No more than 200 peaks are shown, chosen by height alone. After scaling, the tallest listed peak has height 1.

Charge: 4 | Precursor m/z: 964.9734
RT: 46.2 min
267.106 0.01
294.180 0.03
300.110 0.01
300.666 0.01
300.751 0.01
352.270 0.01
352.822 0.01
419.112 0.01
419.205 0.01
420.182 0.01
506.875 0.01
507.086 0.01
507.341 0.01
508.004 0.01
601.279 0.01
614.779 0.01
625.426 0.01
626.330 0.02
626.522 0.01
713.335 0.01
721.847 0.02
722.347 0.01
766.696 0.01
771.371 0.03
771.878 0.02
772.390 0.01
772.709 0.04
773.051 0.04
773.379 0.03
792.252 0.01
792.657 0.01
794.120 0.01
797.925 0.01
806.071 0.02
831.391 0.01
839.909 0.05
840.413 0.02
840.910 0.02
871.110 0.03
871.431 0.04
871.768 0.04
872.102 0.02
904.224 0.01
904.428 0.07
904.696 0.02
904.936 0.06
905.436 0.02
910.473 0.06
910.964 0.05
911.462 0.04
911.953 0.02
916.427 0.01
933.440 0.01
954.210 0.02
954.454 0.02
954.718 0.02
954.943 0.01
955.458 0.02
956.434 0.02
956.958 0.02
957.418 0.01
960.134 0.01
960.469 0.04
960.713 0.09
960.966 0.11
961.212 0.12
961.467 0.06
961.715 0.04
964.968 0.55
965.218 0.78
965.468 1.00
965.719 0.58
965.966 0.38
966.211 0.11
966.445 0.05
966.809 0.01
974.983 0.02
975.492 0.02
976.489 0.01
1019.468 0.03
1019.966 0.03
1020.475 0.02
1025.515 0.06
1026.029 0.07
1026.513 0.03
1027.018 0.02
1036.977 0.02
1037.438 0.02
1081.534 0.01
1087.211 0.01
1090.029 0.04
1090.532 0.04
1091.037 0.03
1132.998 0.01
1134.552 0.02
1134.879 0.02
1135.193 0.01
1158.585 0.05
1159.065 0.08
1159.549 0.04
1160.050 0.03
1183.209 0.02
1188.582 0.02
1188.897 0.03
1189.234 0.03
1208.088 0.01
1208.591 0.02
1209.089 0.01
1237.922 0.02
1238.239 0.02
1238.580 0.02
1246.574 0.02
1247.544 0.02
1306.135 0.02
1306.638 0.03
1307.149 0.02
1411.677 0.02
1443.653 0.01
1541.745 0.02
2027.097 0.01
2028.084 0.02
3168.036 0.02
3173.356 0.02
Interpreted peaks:
294.18 → y2
910.47 → y17 2+
974.98 → y18 2+
1025.52 → y19 2+
1090.03 → y20 2+
1158.59 → y21 2+
772.71 → y21 3+
1208.09 → y22 2+
1306.14 → y24 2+
871.11 → y24 3+
601.28 → b5
1246.57 → b11
721.85 → b13 2+
1541.75 → b14
771.37 → b14 2+
839.91 → b15 2+
904.43 → b16 2+
954.94 → b17 2+
1019.47 → b18 2+
1188.58 → b33 3+
1081.53 → y20-NH3 2+
614.78 → b11-H2O 2+
713.34 → b13-NH3 2+
831.39 → b15-NH3 2+
960.47 → precursor-H2O 4+
960.71 → precursor-NH3 4+
964.97 → precursor 4+
267.11 → internal-HE
722.35 → b13 2+ 13C
771.88 → b14 2+ 13C
840.41 → b15 2+ 13C
840.91 → b15 2+ 13C2
904.94 → b16 2+ 13C
905.44 → b16 2+ 13C2
960.97 → precursor-NH3 4+ 13C
961.21 → precursor-NH3 4+ 13C2
961.47 → precursor-NH3 4+ 13C3
965.22 → precursor 4+ 13C
965.47 → precursor 4+ 13C2
965.72 → precursor 4+ 13C3
975.49 → y18 2+ 13C
1019.97 → b18 2+ 13C
1020.48 → b18 2+ 13C2
1090.53 → y20 2+ 13C
1091.04 → y20 2+ 13C2
1208.59 → y22 2+ 13C
1209.09 → y22 2+ 13C2
1306.64 → y24 2+ 13C
1307.15 → y24 2+ 13C2
Assignment: QDSNRSEKEATPVVHETEPESGSQPRPAVLSGYFK (prob. 90%)
Calculated monoisotopic mass: 3855.8664 Da; Backbone bonds with an ion: 9 of 34; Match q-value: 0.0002; Organism: Homo sapiens

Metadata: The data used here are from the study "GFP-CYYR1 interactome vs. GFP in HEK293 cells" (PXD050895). Species: Homo sapiens. Recorded for this sample: strain: HEK293; material: cell lysate; extract: GFP-Trap affinity pull-down. Protease for the digest: trypsin. Mass spectrometer: Q Exactive HF-X. Fragmentation method: HCD.